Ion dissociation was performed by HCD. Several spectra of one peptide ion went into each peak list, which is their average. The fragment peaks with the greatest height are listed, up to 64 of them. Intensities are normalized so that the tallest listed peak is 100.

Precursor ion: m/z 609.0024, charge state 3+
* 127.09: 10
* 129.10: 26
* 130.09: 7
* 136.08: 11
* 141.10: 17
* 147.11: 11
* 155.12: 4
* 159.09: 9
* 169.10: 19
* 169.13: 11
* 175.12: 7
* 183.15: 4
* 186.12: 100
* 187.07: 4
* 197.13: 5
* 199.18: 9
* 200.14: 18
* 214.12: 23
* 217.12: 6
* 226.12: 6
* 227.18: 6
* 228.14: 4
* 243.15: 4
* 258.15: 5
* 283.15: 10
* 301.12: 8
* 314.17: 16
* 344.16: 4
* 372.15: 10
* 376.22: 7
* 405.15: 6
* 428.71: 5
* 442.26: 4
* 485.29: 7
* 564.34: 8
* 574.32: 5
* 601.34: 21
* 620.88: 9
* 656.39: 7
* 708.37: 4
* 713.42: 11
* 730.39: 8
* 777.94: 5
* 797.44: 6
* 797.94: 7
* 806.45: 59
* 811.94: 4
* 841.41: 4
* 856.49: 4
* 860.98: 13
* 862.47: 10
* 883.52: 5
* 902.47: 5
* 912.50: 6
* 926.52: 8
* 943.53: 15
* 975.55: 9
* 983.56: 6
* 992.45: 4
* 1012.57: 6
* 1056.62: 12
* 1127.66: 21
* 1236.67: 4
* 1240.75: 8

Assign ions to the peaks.
- 147.11: y1 +K
- 376.22: y3 +TQ
- 601.34: y5 +PQ
- 943.53: y8 +SRV
- 1056.62: y9 +I
- 1127.66: y10 +A
- 564.34: y10++
- 1240.75: y11 +L
- 620.88: y11++
- 656.39: y12++ +A
- 713.42: y13++ +N
- 777.94: y14++ +E
- 806.45: y15++ +G
- 214.12: b2 +NV
- 129.10: y1-H2O
- 130.09: y1-NH3
- 258.15: y2-NH3
- 797.44: y15-H2O++
- 797.94: y15-NH3++
- 186.12: a2
- 243.15: a3
- 169.13: internal VP-CO
- 187.07: internal GE
- 197.13: internal VP
- 226.12: internal PQ
- 301.12: internal GEN
- 372.15: internal GENA

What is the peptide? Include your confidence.
NVGENALAISRVPQTQK
Chance of being right: 99%